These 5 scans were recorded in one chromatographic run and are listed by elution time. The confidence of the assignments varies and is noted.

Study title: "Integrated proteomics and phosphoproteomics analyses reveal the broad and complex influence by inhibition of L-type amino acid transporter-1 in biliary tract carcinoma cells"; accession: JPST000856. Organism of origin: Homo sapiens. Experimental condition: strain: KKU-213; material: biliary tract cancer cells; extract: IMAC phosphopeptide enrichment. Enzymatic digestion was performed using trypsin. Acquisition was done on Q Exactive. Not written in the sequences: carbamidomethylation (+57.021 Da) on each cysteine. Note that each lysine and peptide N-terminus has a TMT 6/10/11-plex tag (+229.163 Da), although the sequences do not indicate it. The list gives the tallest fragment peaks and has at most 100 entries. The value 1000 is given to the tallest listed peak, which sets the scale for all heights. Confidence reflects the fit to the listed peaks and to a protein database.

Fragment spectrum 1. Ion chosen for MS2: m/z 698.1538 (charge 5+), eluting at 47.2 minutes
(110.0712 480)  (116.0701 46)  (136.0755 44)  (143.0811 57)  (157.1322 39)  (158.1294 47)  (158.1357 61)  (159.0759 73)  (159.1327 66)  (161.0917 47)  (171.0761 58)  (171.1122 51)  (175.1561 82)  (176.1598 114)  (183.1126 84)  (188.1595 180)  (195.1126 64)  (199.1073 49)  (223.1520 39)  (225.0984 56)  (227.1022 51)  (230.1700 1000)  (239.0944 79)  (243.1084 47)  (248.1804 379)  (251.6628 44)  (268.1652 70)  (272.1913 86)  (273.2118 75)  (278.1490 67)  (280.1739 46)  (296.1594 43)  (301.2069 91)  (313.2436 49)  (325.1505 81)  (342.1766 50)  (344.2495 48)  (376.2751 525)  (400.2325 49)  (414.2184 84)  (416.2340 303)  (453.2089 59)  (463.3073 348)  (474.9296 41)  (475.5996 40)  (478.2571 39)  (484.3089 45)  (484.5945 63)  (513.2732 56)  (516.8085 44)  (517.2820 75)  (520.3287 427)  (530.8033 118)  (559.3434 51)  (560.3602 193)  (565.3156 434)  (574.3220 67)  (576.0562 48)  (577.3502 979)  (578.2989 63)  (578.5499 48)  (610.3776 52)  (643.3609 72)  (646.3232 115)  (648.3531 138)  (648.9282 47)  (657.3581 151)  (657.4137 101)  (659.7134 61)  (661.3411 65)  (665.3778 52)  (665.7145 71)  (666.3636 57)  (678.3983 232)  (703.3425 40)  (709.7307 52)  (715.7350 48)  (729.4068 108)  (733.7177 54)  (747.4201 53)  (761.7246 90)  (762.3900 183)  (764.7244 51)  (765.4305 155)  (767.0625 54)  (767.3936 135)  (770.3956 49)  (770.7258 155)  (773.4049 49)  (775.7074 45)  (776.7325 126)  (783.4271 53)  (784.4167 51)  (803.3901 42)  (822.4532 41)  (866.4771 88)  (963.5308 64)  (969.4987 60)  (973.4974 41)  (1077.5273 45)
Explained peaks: 376.2751 is y1; 463.3073 is y2; 520.3287 is y3; 577.3502 is y4; 678.3983 is y5; 765.4305 is y6; 866.4771 is y7; 963.5308 is y8; 301.2069 is b1; 416.2340 is b2; 517.2820 is b3; 646.3232 is b4; 703.3425 is b5; 530.8033 is b6^2; 223.1520 is y2-H2O^2; 251.6628 is y3-H2O^2; 559.3434 is y4-H2O; 280.1739 is y4-H2O^2; 747.4201 is y6-H2O; 565.3156 is b7-H3PO4^2; 657.3581 is b9-H3PO4^2; 273.2118 is a1; 159.0759 is int. TG; 171.1122 is int. TP-CO; 195.1126 is int. PP; 199.1073 is int. TP; 225.0984 is int. SH; 278.1490 is int. TPP-H2O; 296.1594 is int. TPP; 110.0712 is H immonium; 230.1700 is intact tag
Best match: ADTEGKS[Phospho]PSHSSSNRPFTPPTSTGGSK selected as M+2
Estimated probability: 75%
Could also be: ADTEGKSPS[Phospho]HSSSNRPFTPPTSTGGSK selected as M+2, probability 10%; ADTEGKSPSHSSSNRPFT[Phospho]PPTSTGGSK selected as M+2, probability 5%
The site of the modification is ambiguous.

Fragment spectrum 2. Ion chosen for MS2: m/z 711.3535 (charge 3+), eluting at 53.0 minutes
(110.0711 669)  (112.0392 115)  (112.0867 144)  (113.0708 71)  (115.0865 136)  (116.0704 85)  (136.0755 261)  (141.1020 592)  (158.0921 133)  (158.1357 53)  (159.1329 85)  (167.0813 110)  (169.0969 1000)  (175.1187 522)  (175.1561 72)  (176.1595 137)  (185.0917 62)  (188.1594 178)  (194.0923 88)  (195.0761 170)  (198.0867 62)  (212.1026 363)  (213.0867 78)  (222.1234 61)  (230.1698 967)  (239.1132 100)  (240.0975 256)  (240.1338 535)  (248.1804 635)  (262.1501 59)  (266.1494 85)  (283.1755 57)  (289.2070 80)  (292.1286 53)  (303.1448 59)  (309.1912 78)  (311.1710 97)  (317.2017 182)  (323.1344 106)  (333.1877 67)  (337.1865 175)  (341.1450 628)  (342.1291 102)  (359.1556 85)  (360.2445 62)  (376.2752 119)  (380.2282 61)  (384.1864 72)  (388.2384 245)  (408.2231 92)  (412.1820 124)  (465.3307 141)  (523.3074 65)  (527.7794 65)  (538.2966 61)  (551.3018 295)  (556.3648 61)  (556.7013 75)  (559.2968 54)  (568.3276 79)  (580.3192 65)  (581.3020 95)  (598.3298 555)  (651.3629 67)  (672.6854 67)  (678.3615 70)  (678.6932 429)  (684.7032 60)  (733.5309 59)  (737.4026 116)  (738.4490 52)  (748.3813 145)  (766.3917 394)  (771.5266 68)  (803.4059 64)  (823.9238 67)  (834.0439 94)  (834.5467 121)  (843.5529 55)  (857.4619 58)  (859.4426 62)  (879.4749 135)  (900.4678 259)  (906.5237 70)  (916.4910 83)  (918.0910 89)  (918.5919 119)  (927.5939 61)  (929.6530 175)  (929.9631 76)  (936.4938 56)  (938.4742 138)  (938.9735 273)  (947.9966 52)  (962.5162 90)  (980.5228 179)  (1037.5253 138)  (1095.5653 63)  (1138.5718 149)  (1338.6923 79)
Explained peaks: 175.1187 is y1; 262.1501 is y2; 333.1877 is y3; 317.2017 is b1; 388.2384 is b2; 551.3018 is b3; 766.3917 is b5; 879.4749 is b6; 980.5228 is b7; 559.2968 is b8^2; 158.0921 is y1-NH3; 598.3298 is y6-H3PO4; 527.7794 is y9-H3PO4^2; 678.3615 is y12-H3PO4^2; 823.9238 is y14-H3PO4^2; 859.4426 is y15-H3PO4^2; 748.3813 is b5-H2O; 962.5162 is b7-H2O; 289.2070 is a1; 360.2445 is a2; 523.3074 is a3; 678.6932 is precursor-H3PO4^3; 110.0711 is H immonium; 112.0867 is R-NH3 immonium; 136.0755 is Y immonium; 230.1698 is intact tag
Best match: SAYQSITHYRPVS[Phospho]ASR
Estimated probability: 99%
Could also be: -
Molecular formula: C87[13C]4H144N26[15N]O30P
Calculated monoisotopic mass: 2131.0415 Da

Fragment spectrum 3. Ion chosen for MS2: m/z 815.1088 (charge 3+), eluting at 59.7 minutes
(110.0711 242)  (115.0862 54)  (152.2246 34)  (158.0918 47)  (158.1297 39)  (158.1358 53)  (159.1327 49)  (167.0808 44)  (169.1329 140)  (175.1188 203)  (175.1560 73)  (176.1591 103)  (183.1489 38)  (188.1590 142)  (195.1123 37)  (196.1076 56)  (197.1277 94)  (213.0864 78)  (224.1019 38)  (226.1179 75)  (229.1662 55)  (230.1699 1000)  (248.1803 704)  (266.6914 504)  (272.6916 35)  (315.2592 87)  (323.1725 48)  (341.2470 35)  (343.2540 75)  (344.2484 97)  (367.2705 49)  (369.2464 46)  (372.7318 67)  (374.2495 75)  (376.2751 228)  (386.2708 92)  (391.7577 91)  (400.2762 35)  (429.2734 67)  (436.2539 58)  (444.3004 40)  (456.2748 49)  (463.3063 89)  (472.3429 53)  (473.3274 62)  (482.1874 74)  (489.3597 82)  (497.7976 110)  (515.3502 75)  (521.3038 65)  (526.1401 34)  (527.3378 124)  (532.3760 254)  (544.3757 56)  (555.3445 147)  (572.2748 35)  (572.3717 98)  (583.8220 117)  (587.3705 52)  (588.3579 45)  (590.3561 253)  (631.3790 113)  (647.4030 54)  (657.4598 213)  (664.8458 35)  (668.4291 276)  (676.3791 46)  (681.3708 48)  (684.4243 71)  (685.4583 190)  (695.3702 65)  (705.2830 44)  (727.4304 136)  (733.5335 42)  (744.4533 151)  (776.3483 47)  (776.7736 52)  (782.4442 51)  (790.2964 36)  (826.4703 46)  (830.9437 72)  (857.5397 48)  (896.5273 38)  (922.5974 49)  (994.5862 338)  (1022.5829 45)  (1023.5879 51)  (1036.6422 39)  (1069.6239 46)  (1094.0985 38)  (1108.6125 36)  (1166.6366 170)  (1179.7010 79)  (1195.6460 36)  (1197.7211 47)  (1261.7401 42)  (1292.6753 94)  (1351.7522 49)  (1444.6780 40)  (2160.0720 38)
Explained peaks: 175.1188 is y1; 532.3760 is y2; 266.6914 is y2^2; 647.4030 is y3; 744.4533 is y4; 372.7318 is y4^2; 857.5397 is y5; 429.2734 is y5^2; 527.3378 is y7^2; 386.2708 is b1; 572.3717 is b3; 685.4583 is b4; 391.7577 is b5^2; 994.5862 is b7; 497.7976 is b7^2; 1166.6366 is b9; 583.8220 is b9^2; 158.0918 is y1-NH3; 515.3502 is y2-NH3; 727.4304 is y4-NH3; 1036.6422 is y7-NH3; 1179.7010 is y9-H3PO4; 590.3561 is y9-H3PO4^2; 1351.7522 is y11-H3PO4; 676.3791 is y11-H3PO4^2; 830.9437 is y14-H3PO4^2; 456.2748 is b2-NH3; 555.3445 is b3-NH3; 668.4291 is b4-NH3; 1292.6753 is b11-H3PO4; 695.3702 is b12-H3PO4^2; 544.3757 is a3; 657.4598 is a4; 782.4442 is precursor-H3PO4^3; 169.1329 is int. PV-CO; 195.1123 is int. PP; 197.1277 is int. PV; 213.0864 is int. PD; 482.1874 is int. PPDGN[Deamidated]; 230.1699 is intact tag
Best match: RSVLPPDGN[Deamidated]GS[Phospho]PVLPDKR
Estimated probability: 90%
Could also be: -
Molecular formula: C98[13C]8H178N27[15N]2O34P
Calculated monoisotopic mass: 2442.3038 Da

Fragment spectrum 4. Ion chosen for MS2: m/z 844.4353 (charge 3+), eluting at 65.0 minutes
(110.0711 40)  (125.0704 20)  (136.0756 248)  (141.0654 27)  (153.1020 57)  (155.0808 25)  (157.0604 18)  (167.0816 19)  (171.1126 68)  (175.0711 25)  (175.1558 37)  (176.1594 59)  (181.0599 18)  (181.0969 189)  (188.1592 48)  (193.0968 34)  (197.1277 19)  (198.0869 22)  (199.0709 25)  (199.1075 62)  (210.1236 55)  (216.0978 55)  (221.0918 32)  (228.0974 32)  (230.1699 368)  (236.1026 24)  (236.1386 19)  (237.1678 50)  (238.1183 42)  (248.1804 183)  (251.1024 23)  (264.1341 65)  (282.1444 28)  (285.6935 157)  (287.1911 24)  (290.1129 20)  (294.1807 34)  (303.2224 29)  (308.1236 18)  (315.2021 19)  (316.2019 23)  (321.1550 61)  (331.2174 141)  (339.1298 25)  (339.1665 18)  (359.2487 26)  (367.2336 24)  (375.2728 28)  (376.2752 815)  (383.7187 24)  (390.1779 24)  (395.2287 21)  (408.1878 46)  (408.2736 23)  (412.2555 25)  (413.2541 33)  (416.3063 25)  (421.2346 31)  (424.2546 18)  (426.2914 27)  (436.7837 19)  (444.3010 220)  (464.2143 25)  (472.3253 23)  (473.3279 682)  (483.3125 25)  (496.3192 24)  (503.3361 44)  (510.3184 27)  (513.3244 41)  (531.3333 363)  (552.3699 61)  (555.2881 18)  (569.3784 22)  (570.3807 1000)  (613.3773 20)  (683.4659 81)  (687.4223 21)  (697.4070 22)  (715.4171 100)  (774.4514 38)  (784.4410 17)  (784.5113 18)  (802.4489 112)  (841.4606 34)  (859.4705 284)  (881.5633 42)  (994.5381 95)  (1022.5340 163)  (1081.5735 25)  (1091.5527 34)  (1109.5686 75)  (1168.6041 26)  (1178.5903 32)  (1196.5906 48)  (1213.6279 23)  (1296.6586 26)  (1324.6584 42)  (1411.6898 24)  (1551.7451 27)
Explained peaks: 376.2752 is y1; 473.3279 is y2; 237.1678 is y2^2; 570.3807 is y3; 285.6935 is y3^2; 683.4659 is y4; 784.5113 is y5; 881.5633 is y6; 331.2174 is b1; 444.3010 is b2; 531.3333 is b3; 715.4171 is b5; 802.4489 is b6; 859.4705 is b7; 1022.5340 is b8; 1109.5686 is b9; 1196.5906 is b10; 1324.6584 is b11; 1411.6898 is b12; 359.2487 is y1-NH3; 552.3699 is y3-H2O; 426.2914 is b2-H2O; 513.3244 is b3-H2O; 697.4070 is b5-H2O; 784.4410 is b6-H2O; 841.4606 is b7-H2O; 1091.5527 is b9-H2O; 1178.5903 is b10-H2O; 1551.7451 is b14-H3PO4; 303.2224 is a1; 416.3063 is a2; 503.3361 is a3; 687.4223 is a5; 774.4514 is a6; 994.5381 is a8; 1081.5735 is a9; 1168.6041 is a10; 1296.6586 is a11; 157.0604 is int. SS-H2O; 171.1126 is int. PT-CO; 175.0711 is int. SS; 181.0969 is int. PT-H2O; 193.0968 is int. GY-CO; 198.0869 is int. SQ-H2O; 199.1075 is int. PT; 216.0978 is int. SQ; 221.0918 is int. GY; 251.1024 is int. YS; 290.1129 is int. SGY-H2O; 308.1236 is int. SGY; 136.0756 is Y immonium; 230.1699 is intact tag
Best match: TLSPSSGYSSQSGT[Phospho]PTLPPK selected as M+1
Estimated probability: 95%
Could also be: -
Molecular formula: C102[13C]8H179N24[15N]2O39P
Calculated monoisotopic mass: 2529.2769 Da

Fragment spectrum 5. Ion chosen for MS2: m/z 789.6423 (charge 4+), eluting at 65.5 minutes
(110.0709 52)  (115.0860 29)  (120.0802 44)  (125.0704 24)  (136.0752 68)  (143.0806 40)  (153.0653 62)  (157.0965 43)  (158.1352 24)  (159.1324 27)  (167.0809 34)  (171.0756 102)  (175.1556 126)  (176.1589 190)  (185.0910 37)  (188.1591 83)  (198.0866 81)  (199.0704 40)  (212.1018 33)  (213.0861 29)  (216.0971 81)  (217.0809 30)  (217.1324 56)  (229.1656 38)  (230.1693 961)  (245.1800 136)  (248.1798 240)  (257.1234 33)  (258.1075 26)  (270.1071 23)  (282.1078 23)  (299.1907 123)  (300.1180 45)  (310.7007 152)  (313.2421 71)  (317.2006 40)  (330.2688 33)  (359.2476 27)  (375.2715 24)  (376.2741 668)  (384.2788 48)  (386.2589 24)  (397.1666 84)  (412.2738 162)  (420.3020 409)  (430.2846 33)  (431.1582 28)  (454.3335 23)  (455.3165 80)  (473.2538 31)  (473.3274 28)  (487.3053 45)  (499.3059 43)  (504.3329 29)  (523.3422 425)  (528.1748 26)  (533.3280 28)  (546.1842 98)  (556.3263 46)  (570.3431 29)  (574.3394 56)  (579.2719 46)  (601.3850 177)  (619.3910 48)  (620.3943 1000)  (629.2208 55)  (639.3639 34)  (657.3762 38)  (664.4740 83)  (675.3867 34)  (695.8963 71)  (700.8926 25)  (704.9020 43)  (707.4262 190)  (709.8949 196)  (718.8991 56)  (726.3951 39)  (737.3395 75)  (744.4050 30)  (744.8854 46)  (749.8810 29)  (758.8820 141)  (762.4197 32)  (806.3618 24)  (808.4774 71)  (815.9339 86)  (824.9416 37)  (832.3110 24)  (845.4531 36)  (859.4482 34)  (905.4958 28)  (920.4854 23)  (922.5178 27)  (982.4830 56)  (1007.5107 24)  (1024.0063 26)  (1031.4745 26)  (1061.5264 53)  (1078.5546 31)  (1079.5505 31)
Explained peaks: 376.2741 is y1; 523.3422 is y2; 620.3943 is y3; 310.7007 is y3^2; 707.4262 is y4; 808.4774 is y5; 922.5178 is y6; 317.2006 is b1; 430.2846 is b2; 574.3394 is b4; 675.3867 is b5; 762.4197 is b6; 758.8820 is b10^2; 1031.4745 is b15^2; 359.2476 is y1-NH3; 905.4958 is y6-NH3; 412.2738 is b2-H2O; 499.3059 is b3-H2O; 556.3263 is b4-H2O; 657.3762 is b5-H2O; 744.4050 is b6-H2O; 845.4531 is b7-H3PO4; 1061.5264 is b9-H3PO4; 709.8949 is b10-H3PO4^2; 749.8810 is b10-H2O^2; 815.9339 is b12-H3PO4^2; 859.4482 is b13-H3PO4^2; 982.4830 is b15-H3PO4^2; 157.0965 is int. SP-CO; 167.0809 is int. SP-H2O; 185.0910 is int. SP; 198.0866 is int. NT-H2O; 199.0704 is int. SE-H2O; 213.0861 is int. PN[Deamidated]; 216.0971 is int. NT; 217.0809 is int. SE; 282.1078 is int. PN[Deamidated]S-H2O; 300.1180 is int. PN[Deamidated]S; 431.1582 is int. PN[Deamidated]SM; 455.3165 is int. KP; 487.3053 is int. EK; 546.1842 is int. PN[Deamidated]SMD; 570.3431 is int. KPN[Deamidated]; 120.0802 is F immonium; 230.1693 is intact tag
Best match: SISGTST[Phospho]SEKPN[Deamidated]SMDTANTSPFK
Estimated probability: 90%
Could also be: -
Molecular formula: C122[13C]12H219N29[15N]3O50PS
Calculated monoisotopic mass: 3154.5350 Da